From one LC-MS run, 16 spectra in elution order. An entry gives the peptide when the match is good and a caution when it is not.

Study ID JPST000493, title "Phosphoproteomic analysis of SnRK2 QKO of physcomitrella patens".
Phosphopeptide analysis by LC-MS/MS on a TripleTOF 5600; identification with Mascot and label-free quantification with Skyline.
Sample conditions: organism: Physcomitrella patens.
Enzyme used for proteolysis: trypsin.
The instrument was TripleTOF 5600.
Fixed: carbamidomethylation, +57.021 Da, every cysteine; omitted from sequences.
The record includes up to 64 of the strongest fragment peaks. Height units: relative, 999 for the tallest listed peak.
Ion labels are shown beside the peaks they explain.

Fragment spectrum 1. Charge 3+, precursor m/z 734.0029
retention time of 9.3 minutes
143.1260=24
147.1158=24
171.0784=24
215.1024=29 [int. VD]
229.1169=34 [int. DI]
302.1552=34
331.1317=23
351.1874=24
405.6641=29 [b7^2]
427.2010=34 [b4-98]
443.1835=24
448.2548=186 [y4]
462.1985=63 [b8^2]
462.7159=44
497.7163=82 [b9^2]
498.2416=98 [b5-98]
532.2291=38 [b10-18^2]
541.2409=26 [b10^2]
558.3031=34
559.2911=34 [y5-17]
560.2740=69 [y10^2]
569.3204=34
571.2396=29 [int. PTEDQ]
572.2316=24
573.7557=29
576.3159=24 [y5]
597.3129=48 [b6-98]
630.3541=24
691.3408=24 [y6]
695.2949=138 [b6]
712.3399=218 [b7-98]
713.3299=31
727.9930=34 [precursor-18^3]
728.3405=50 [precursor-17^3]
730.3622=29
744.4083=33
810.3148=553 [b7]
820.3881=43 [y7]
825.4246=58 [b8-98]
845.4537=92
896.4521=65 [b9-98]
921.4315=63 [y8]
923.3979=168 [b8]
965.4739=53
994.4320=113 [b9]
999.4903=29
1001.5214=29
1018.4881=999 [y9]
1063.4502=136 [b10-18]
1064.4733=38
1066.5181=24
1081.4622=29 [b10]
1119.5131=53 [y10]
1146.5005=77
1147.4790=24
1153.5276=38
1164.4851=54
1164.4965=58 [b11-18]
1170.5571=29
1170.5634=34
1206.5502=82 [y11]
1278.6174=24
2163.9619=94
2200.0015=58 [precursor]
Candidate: RSNS[Phospho]AVDIASTPTEDQPGFK (possible, 60%); else RS[Phospho]NSAVDIASTPTEDQPGFK (unlikely, 35%)
Precursor neutral mass: 2198.987 Da

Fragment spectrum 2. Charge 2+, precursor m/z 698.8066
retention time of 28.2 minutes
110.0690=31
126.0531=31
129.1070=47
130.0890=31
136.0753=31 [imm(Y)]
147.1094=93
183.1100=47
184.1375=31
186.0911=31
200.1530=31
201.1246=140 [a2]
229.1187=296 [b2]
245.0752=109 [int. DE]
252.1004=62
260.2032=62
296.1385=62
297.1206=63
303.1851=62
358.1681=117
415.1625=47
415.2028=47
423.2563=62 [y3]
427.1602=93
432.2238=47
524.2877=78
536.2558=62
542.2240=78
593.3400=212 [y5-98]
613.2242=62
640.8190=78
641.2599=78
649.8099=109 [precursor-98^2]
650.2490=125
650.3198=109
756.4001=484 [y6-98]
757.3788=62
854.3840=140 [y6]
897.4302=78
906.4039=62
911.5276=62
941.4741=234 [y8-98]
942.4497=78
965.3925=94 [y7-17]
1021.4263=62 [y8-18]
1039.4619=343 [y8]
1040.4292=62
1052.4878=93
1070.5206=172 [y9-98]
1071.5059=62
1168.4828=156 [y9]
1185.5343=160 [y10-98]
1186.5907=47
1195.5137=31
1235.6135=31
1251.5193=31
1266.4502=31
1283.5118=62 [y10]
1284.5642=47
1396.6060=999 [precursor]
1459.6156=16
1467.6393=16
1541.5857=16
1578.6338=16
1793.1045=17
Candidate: LDEGQYS[Phospho]TYIK (likely, 80%); else LDEGQYST[Phospho]YIK (unlikely, 20%)
Precursor neutral mass: 1395.599 Da

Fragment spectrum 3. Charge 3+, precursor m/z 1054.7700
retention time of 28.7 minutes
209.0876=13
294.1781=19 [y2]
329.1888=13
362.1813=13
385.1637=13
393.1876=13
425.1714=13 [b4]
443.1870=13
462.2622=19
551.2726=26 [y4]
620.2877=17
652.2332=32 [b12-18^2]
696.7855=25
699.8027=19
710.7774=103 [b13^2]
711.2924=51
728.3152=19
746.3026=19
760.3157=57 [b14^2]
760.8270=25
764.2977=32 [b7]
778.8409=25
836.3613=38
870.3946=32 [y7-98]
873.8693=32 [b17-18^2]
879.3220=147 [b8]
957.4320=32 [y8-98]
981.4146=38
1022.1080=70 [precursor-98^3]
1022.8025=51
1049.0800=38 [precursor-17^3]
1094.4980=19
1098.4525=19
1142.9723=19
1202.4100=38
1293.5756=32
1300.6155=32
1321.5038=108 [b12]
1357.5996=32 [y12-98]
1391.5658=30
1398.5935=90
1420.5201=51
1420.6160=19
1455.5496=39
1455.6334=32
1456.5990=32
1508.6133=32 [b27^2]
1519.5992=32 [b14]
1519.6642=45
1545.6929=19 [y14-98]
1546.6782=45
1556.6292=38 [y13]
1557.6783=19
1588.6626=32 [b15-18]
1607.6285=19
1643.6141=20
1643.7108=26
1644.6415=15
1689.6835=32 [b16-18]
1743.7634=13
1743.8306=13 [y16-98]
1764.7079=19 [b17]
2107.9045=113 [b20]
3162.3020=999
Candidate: HGTESDHDPETDVVSTGPVM[Oxidation]SS[Phospho]YSQEFK (possible, 45%); else HGTESDHDPETDVVSTGPVM[Oxidation]SSYS[Phospho]QEFK (possible, 40%); else HGTESDHDPETDVVSTGPVM[Oxidation]S[Phospho]SYSQEFK (unlikely, 10%)
Precursor neutral mass: 3161.288 Da

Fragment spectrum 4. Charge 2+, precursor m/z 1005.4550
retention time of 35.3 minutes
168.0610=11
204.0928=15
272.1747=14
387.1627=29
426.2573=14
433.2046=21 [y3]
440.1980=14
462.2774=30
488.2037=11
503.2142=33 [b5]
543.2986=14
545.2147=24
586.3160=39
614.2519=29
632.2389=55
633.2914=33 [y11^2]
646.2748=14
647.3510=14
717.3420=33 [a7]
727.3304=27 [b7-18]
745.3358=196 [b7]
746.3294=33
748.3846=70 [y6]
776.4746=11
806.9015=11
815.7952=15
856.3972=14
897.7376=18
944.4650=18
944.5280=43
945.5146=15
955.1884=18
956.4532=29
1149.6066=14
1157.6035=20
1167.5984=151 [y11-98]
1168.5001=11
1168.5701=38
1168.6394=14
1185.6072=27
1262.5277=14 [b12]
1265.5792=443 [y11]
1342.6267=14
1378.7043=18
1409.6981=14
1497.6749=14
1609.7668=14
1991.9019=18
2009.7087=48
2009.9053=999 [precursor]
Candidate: SSAQEEIPGS[Phospho]PVTLTEER (probable, 90%)
Chemical formula: C80H133N22O36P
Precursor neutral mass: 2008.895 Da

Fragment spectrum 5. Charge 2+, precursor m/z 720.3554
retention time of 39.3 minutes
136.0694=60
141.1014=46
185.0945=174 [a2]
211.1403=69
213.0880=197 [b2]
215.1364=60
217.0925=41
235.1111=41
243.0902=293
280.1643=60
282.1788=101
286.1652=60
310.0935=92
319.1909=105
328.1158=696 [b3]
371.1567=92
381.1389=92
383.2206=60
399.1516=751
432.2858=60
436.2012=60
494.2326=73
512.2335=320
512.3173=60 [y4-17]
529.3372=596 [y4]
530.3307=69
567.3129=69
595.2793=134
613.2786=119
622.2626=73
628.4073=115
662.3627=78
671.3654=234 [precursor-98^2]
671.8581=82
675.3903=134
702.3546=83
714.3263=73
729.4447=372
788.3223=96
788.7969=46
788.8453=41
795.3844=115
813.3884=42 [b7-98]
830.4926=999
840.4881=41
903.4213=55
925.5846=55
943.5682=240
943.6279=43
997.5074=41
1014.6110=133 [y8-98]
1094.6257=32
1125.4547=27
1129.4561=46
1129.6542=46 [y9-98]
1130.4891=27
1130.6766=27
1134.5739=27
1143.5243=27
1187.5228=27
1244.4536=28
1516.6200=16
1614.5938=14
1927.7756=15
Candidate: DPDRLS[Phospho]FLLQR (likely, 75%)
Precursor neutral mass: 1438.696 Da

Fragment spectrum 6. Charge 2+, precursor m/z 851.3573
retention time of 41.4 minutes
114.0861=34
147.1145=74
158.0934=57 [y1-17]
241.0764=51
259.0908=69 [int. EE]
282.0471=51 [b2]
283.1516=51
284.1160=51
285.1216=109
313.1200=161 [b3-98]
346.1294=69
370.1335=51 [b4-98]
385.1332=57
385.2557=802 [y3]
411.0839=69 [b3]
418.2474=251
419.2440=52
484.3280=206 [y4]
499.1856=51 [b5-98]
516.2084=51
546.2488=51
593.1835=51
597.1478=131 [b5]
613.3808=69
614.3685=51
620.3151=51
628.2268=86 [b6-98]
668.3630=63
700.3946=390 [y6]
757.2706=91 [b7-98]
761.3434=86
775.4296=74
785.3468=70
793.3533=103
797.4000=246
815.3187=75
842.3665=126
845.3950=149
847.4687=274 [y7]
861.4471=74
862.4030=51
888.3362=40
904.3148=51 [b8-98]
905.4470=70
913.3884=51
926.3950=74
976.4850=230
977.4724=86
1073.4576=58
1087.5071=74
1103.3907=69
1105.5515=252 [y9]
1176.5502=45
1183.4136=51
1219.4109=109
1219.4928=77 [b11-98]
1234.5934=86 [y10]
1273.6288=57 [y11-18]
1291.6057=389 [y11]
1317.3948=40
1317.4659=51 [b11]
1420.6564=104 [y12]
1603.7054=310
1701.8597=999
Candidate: NS[Phospho]EGEEEFSEVPIR (confident, 99%)
Chemical formula: C68H105N18O31P
Precursor neutral mass: 1700.700 Da

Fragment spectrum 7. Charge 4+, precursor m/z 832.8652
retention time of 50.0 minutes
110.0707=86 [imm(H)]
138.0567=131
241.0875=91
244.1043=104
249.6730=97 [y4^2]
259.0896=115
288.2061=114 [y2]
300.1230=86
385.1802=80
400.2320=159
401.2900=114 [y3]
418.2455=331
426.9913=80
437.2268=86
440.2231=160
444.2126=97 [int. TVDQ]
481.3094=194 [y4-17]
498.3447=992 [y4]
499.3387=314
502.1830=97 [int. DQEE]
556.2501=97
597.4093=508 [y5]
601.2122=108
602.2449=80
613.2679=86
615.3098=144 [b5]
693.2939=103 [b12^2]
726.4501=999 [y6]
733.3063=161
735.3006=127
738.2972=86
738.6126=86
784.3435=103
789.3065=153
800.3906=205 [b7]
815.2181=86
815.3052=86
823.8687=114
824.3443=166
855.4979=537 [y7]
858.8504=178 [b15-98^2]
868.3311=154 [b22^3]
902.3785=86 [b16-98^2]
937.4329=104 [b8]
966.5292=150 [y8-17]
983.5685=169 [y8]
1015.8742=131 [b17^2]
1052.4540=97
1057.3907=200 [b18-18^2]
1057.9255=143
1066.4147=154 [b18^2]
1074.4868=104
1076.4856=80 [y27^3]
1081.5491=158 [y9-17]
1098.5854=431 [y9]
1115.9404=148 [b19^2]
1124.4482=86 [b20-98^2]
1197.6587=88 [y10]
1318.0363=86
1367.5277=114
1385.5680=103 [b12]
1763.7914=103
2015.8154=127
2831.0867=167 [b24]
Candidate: TLRDEGQHM[Oxidation]EGDFS[Phospho]DSETVDQEEVPLIR (probable, 95%)
Chemical formula: C134H211N38O57PS
Precursor neutral mass: 3327.432 Da

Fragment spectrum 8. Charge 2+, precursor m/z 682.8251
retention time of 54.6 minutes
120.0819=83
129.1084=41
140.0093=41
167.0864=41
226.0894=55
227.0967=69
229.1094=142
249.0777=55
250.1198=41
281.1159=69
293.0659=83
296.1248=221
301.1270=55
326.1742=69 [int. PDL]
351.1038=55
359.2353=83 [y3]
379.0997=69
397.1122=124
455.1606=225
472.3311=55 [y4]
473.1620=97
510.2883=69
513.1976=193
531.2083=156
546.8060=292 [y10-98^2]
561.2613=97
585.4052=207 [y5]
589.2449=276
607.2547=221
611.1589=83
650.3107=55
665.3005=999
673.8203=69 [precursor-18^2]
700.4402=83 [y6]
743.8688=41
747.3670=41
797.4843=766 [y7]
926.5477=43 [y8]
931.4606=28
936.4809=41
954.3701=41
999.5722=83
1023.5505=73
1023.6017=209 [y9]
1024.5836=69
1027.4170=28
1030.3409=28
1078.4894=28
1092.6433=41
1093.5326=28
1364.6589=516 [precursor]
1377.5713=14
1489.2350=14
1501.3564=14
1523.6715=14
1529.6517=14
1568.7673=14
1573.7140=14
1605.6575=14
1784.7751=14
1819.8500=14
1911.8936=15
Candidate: SSS[Phospho]PEPDLIALR (probable, 90%)
Chemical formula: C55H94N15O23P
Precursor neutral mass: 1363.636 Da

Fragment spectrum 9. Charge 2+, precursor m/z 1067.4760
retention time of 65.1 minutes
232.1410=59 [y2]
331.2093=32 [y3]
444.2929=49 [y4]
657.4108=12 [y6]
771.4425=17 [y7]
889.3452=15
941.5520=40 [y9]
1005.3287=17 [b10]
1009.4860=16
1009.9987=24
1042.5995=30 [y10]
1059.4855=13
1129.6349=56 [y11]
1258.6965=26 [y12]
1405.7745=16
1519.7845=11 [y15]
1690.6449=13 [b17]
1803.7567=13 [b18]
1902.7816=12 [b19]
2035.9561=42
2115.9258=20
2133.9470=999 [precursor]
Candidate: GESS[Phospho]SSGGFESTGLNNVIVGR (unlikely, 25%); else GESSS[Phospho]SGGFESTGLNNVIVGR (unlikely, 25%); else GESSSS[Phospho]GGFESTGLNNVIVGR (unlikely, 25%); else GES[Phospho]SSSGGFESTGLNNVIVGR (unlikely, 20%)
Precursor neutral mass: 2132.937 Da

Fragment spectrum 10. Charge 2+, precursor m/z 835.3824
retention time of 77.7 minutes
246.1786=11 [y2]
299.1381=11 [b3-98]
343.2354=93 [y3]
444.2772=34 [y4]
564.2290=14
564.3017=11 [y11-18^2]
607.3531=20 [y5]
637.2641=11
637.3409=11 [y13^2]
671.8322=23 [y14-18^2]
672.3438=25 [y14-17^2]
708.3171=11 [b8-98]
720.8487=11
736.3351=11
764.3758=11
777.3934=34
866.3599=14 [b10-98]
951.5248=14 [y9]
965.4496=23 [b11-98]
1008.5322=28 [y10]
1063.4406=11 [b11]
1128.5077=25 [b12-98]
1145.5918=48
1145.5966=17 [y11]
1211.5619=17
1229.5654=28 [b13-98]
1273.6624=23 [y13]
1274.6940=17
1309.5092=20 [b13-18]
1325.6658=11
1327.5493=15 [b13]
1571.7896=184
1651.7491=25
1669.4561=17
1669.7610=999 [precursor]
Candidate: T[Phospho]QSGAHGSSAVYTPVK (likely, 65%); else TQS[Phospho]GAHGSSAVYTPVK (unlikely, 30%)
Precursor neutral mass: 1668.750 Da

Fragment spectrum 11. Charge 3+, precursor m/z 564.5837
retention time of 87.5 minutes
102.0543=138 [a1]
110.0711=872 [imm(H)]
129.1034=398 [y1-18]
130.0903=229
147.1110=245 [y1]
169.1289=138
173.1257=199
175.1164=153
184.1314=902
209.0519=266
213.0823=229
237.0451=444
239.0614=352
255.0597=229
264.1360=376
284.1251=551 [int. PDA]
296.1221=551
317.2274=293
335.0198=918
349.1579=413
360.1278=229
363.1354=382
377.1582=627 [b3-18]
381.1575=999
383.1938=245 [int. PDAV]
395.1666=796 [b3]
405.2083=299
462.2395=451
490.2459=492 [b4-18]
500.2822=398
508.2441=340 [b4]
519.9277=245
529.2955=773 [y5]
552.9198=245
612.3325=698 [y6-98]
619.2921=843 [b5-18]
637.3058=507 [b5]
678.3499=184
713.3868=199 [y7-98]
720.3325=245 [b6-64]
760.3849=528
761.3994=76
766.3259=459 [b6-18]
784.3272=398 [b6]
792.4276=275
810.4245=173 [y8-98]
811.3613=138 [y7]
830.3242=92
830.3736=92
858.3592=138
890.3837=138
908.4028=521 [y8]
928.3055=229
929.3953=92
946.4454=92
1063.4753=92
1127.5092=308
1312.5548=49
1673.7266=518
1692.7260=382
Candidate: EQHLEM[Oxidation]PTT[Phospho]PDAVK (confident, 98%)
Chemical formula: C68H111N18O28PS
Precursor neutral mass: 1690.729 Da

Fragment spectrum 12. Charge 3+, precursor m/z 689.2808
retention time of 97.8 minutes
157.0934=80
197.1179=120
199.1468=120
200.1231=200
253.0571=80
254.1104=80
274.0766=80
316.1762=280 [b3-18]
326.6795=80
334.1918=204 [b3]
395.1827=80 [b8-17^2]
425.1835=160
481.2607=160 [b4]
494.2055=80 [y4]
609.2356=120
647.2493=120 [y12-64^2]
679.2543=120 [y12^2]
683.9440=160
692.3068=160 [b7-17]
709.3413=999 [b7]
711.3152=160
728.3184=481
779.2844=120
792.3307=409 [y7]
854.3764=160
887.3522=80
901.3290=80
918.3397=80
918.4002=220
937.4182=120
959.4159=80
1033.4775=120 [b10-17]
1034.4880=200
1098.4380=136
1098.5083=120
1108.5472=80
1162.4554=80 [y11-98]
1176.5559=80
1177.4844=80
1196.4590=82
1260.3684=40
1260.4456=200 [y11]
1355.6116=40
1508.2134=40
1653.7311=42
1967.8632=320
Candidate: HPVFNGGPPM[Oxidation]GS[Phospho]PSNGM[Oxidation]DR (probable, 90%)
Chemical formula: C82H125N26O31PS2
Precursor neutral mass: 2064.821 Da

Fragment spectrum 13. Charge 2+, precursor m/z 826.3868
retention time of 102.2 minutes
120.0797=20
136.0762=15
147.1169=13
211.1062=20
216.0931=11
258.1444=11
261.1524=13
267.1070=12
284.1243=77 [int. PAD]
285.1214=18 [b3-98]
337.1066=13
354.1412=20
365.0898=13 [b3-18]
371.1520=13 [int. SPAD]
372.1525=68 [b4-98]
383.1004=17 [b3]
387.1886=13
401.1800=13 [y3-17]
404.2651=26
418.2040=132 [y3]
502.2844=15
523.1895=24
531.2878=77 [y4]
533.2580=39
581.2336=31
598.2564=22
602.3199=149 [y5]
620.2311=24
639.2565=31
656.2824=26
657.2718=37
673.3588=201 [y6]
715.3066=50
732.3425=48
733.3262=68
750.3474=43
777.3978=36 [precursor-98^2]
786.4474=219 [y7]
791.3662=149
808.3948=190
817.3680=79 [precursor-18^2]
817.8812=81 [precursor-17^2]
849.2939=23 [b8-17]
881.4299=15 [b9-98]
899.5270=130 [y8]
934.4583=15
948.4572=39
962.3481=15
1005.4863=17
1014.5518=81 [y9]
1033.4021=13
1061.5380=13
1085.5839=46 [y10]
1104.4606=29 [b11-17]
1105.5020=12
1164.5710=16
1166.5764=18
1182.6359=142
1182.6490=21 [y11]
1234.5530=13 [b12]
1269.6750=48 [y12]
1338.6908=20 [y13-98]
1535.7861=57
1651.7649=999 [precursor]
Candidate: QSS[Phospho]SPADLLAAINER (probable, 90%); else QS[Phospho]SSPADLLAAINER (unlikely, 5%)
Chemical formula: C65H111N20O28P
Precursor neutral mass: 1650.759 Da

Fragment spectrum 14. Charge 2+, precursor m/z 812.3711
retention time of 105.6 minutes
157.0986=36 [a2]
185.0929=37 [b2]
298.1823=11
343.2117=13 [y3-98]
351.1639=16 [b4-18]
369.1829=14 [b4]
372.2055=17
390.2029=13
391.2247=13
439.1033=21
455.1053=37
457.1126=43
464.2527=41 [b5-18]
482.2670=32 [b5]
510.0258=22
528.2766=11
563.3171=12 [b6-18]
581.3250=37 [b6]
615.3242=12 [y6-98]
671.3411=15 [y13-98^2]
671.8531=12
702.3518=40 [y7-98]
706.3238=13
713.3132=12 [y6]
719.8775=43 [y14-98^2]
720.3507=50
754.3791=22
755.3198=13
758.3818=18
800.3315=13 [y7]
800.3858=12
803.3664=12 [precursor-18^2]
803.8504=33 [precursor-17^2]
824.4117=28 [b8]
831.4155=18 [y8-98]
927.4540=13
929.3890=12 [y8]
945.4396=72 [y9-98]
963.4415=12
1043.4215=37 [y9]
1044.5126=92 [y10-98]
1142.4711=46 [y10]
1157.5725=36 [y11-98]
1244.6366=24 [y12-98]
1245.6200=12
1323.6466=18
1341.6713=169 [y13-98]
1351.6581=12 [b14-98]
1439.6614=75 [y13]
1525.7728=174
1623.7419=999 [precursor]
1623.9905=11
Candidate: SPPSIVNESSGQVS[Phospho]R (probable, 90%); else SPPSIVNESS[Phospho]GQVSR (unlikely, 10%)
Chemical formula: C63H107N20O28P
Precursor neutral mass: 1622.728 Da

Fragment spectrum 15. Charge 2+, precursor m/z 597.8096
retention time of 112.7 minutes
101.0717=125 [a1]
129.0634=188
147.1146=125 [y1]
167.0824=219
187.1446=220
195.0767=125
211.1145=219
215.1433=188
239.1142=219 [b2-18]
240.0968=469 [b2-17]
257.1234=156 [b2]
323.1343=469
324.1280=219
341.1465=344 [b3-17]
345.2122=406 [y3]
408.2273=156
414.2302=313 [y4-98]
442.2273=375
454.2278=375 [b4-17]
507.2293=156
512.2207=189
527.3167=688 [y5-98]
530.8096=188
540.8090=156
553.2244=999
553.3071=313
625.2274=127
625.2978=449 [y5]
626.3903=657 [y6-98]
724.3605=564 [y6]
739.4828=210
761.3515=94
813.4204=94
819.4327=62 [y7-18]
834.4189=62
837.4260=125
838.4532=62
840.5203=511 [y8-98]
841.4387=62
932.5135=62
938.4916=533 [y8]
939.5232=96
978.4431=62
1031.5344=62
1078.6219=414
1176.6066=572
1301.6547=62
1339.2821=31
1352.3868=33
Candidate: QQTLVLS[Phospho]PTK (confident, 98%)
Chemical formula: C49H88N13O19P
Precursor neutral mass: 1193.605 Da

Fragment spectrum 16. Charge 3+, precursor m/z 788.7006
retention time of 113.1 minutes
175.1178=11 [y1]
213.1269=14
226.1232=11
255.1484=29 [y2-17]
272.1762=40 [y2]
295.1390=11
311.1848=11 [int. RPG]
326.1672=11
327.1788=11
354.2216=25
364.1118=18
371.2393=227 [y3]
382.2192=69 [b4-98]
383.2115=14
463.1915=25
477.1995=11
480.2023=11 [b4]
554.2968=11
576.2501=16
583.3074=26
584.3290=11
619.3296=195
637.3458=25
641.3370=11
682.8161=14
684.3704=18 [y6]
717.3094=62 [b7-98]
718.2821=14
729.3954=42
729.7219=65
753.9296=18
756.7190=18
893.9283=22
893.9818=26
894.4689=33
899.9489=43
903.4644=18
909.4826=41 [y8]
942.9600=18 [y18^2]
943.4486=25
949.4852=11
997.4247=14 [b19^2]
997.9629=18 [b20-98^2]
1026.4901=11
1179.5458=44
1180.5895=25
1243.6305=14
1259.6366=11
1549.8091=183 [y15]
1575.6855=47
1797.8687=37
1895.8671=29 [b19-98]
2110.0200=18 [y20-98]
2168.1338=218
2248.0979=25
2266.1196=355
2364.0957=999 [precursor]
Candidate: VGS[Phospho]RPGT[Phospho]PGGVSSRPQTPDVPR (unlikely, 35%); else VGS[Phospho]RPGTPGGVSS[Phospho]RPQTPDVPR (unlikely, 30%); else VGS[Phospho]RPGTPGGVS[Phospho]SRPQTPDVPR (unlikely, 25%)
Precursor neutral mass: 2363.080 Da